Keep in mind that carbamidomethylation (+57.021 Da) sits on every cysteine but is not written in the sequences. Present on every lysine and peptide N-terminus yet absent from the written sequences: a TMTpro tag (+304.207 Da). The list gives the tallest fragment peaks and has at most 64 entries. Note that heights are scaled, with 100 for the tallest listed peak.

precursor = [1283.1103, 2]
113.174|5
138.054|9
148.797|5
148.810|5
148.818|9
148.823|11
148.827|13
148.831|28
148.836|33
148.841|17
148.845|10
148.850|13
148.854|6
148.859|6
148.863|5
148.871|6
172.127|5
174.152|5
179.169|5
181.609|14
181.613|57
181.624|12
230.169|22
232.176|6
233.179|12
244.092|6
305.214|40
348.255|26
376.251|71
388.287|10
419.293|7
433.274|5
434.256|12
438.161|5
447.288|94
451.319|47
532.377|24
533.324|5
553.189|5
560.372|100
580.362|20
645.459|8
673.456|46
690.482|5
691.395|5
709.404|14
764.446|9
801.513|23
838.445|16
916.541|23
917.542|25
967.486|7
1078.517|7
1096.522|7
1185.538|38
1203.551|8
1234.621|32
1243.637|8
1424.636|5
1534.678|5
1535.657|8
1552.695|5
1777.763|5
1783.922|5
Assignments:
y(1): 451.32
y(2): 580.36
y(3): 709.40
y(4): 838.45
y(5): 967.49
y(6): 1096.52
b(1): 376.25
b(2): 447.29
b(3): 560.37
b(4): 673.46
b(5): 801.51
b(6): 916.54
y(3)-H2O: 691.40
y(6)-H2O: 1078.52
a(1): 348.26
a(2): 419.29
a(3): 532.38
a(4): 645.46
int(QD): 244.09
whole tag: 305.21
b(6) M+1: 917.54
Possible identities: {"AALIQDQS[Phospho]EEEEEEEK": "very high"}
PTMs: phosphorylation on S8
Theoretical neutral mass: 2564.2028 Da
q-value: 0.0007
Organism: Homo sapiens
Observed mass: 2564.206 Da

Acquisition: The sample was taken from Homo sapiens. The sample: strain: RPE1; material: cells; tmt mix: wild type and Cdh1 mutant, barasertib and untreated. Digest: trypsin. Tandem mass spectra were obtained on Orbitrap Eclipse by means of HCD fragmentation.